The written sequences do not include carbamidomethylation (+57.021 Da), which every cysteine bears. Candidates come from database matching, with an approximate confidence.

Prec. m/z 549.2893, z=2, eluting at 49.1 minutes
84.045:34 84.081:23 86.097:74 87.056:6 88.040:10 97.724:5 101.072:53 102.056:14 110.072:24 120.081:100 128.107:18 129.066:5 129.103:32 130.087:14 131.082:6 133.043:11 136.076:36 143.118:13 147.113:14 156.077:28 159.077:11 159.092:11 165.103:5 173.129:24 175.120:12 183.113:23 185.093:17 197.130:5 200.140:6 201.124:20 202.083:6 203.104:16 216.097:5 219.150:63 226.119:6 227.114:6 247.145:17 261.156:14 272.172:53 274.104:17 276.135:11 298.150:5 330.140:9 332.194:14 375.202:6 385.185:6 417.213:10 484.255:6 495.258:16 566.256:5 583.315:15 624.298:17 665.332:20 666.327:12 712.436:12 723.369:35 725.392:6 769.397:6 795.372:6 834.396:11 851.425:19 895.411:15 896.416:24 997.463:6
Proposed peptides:
* VFQVEYANK [99%]
PTMs: none; Error: +8.0 ppm; Bond coverage: 7 of 8; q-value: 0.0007; Species: Nematostella vectensis; Precursor neutral mass: 1096.564 Da; Order taken from the database: V1-F2
Fragment assignments: imm. E-H2O at 84.045, imm. K-NH3 at 84.081, imm. N at 87.056, imm. Q at 101.072, imm. E at 102.056, imm. F at 120.081, y1-H2O at 129.103, y1-NH3 at 130.087, imm. Y at 136.076, y1 at 147.113, a2 at 219.150, b2 at 247.145, y2 at 261.156, y3 at 332.194, b3 at 375.202, y7-H2O++ at 417.213, y4 at 495.258, y5 at 624.298, y6 at 723.369, y7-NH3 at 834.396, y7 at 851.425

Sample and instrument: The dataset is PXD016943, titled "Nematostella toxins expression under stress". The sample analysed here came from Nematostella vectensis. Recorded for this sample: material: whole polyps (3 females pooled); strain: North Carolina population; treatment: control (20 °C, normal conditions). Protease for the digest: trypsin. For these measurements the instrument was Q Exactive and fragmentation was done by HCD.